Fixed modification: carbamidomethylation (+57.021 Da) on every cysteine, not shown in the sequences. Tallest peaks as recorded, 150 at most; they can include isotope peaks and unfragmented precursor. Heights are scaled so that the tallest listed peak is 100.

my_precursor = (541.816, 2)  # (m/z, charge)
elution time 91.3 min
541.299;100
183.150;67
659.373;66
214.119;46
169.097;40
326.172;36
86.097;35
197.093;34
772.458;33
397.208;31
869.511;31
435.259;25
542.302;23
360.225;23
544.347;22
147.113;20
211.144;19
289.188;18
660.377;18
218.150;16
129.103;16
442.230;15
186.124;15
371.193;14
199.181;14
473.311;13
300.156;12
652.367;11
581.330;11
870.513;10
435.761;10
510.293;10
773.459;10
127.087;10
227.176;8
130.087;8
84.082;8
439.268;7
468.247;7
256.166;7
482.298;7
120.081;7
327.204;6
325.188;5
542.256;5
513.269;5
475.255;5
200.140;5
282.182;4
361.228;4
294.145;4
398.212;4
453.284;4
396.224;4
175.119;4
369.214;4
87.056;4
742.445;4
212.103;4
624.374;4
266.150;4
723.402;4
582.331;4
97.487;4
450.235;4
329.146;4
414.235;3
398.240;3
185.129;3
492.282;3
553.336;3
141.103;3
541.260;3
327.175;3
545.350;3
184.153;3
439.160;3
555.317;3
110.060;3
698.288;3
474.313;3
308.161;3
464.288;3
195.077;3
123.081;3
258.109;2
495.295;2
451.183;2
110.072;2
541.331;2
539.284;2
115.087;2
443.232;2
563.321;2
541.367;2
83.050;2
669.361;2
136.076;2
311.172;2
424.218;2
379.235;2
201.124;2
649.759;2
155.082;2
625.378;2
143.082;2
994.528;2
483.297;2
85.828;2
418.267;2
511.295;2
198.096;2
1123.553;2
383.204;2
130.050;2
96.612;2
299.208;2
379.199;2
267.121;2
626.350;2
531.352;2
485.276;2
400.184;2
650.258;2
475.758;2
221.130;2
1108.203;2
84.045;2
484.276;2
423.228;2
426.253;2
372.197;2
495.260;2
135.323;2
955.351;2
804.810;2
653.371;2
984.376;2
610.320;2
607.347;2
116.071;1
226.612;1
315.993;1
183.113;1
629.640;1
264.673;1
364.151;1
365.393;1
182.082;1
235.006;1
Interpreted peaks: immonium K-NH3 at 84.08, immonium L/I at 86.10, immonium N at 87.06, internal-AA-CO at 115.09, y(1)-H2O at 129.10, y(1)-NH3 at 130.09, internal-AA at 143.08, y(1) at 147.11, internal-PL-CO at 183.15, internal-PL-CO iso1 at 184.15, internal-AL at 185.13, a(2) at 186.12, b(2)-NH3 at 197.09, b(2)-NH3 iso1 at 198.10, y(2)-H2O at 200.14, y(2)-NH3 at 201.12, internal-PL at 211.14, internal-NP at 212.10, b(2) at 214.12, y(2) at 218.15, internal-ALA at 256.17, y(3) at 289.19, b(3)-NH3 at 294.15, internal-LDA at 300.16, b(3) at 311.17, internal-NPL at 325.19, internal-PLD at 326.17, internal-PLD iso1 at 327.18, internal-ALAA at 327.20, y(4) at 360.23, y(4) iso1 at 361.23, internal-DALA at 371.19, internal-DALA iso1 at 372.20, internal-PLDA at 397.21, internal-PLDA iso1 at 398.21, y(9)-H2O²⁺ at 426.25, y(9)²⁺ at 435.26, y(9)²⁺ iso1 at 435.76, y(5) at 473.31, y(5) iso1 at 474.31, y(10)²⁺ at 492.28, internal-PLDAL at 510.29, internal-PLDAL iso1 at 511.30, b(5) at 539.28, y(6) at 544.35, y(6) iso1 at 545.35, internal-PLDALA at 581.33, internal-PLDALA iso1 at 582.33, b(6) at 610.32, y(7) at 659.37, y(7) iso1 at 660.38, b(7) at 723.40, y(8) at 772.46, y(8) iso1 at 773.46, y(9) at 869.51, y(9) iso1 at 870.51
Candidate: VNPLDALAAAK (prob. 99%)
Mods: none
Elemental formula: C48H83N13O15
Monoisotopic mass: 1081.6132 Da
Bond coverage: 10 of 10
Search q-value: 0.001
Stretches of unproven order: none

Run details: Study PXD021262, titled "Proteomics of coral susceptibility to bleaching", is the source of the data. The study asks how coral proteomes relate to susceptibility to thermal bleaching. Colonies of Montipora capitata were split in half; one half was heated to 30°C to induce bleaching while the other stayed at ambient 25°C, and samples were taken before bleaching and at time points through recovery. The sample: organism: Montipora capitata; material: coral tissue and skeletal matrix. The digesting enzyme was trypsin. The instrument in this experiment was Q Exactive; ions were fragmented by HCD.